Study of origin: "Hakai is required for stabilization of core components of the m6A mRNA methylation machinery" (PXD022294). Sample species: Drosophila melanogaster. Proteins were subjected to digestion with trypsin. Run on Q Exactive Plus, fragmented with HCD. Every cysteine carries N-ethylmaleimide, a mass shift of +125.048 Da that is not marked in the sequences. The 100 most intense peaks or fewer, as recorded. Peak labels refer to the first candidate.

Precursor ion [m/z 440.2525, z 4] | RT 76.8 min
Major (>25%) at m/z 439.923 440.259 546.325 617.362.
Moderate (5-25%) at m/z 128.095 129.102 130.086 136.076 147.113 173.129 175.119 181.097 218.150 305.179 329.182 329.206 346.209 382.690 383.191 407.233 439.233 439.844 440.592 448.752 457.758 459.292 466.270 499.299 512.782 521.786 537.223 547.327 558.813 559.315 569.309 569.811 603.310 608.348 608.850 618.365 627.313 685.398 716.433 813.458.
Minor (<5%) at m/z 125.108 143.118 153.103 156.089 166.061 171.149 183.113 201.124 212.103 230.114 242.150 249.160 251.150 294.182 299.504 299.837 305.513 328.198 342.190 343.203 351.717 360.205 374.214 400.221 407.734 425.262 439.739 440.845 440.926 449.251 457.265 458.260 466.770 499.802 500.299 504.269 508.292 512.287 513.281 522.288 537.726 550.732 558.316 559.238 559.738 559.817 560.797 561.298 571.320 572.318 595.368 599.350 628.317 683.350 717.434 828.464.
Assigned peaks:
y1 +K	147.11
y2 +A	218.15
y3 +Q	346.21
y4 +L	459.29
y5 +S	546.33
y6 +A	617.36
y7 +V	716.43
b5	572.32
b6 +I	685.40
b6++	343.20
b7 +Q	813.46
b7++	407.23
b8++ +T	457.76
b9++ +Q	521.79
b10++ +V	571.32
y1-H2O	129.10
y1-NH3	130.09
y2-NH3	201.12
y3-H2O	328.20
y3-NH3	329.18
y6-H2O	599.35
b8-H2O++	448.75
b9-H2O++	512.78
TQVA internal	400.22
b7++ isotope	407.73
b8-H2O++ isotope	449.25
b8++ isotope	458.26
b9-H2O++ isotope	513.28
b9++ isotope	522.29
y5 isotope	547.33
y6 isotope	618.37
y7 isotope	717.43
Candidate: RKDTAIQTQVASLQAK (99%)
Modified residues: none; Monoisotopic mass: 1756.9795 Da; Matched intensity: 31%; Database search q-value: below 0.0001; Species: Drosophila melanogaster; Observed mass: 1756.981 Da; Order not fixed by the main ion series: R1-A5